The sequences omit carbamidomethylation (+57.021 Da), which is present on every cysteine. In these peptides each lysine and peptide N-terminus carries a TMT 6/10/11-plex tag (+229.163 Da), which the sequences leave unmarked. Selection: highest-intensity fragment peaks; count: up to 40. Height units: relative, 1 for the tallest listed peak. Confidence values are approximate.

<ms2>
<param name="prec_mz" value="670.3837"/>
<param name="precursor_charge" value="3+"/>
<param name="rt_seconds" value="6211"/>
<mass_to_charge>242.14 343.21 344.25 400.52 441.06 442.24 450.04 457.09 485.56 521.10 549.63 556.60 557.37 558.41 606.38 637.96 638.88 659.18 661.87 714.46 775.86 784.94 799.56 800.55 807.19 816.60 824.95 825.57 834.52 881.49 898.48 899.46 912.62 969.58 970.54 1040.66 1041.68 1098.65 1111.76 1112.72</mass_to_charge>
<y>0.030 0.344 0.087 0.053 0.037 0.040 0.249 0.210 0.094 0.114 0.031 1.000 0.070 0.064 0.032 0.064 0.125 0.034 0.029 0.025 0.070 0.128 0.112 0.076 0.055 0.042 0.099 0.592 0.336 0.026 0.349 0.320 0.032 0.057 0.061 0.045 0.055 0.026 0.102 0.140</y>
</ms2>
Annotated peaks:
- 343.21: y3
- 442.24: y4
- 714.46: y7
- 898.48: y9
- 450.04: y9++
- 969.58: y10
- 485.56: y10++
- 549.63: y11++
- 558.41: b3
- 799.56: b5
- 912.62: b6
- 457.09: b6++
- 1040.66: b7
- 521.10: b7++
- 1111.76: b8
- 556.60: b8++
- 881.49: y9-NH3
- 824.95: b14-H2O++
What it could be:
  SLQLQLQAPSGNTVPAR | secure
Modified residues: only the fixed ones; Chemical formula: C84[13C]4H150N25[15N]O27; Precursor mass error: +1.2 ppm; Intensity explained: 55%; Protein match: AP-1 complex subunit gamma-like 2 (AP1G2, O75843); Residues: 720-736; Taxon: Homo sapiens

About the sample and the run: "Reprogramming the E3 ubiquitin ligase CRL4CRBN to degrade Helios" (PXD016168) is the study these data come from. Sample: Homo sapiens. Urea lysis, reduction/alkylation, methanol/chloroform precipitation, LysC/trypsin digestion, TMT 11-plex labelling, high-pH reversed-phase fractionation into 24 pooled fractions; nanoLC 190 min gradient on Orbitrap Fusion Lumos. Sample conditions: run type: fraction series; strain: Jurkat; material: cells; health: T-cell acute lymphoblastic leukemia cell line; time: 4 hours; tmt channels: vehicle (DMSO) x3, ALV1 1 µM, ALV2 1 µM; fraction: 10. The peptides result from digestion with trypsin. Instrument: Orbitrap Fusion Lumos (fragmentation by CID). Expect fragment mass errors of up to 0.5 m/z.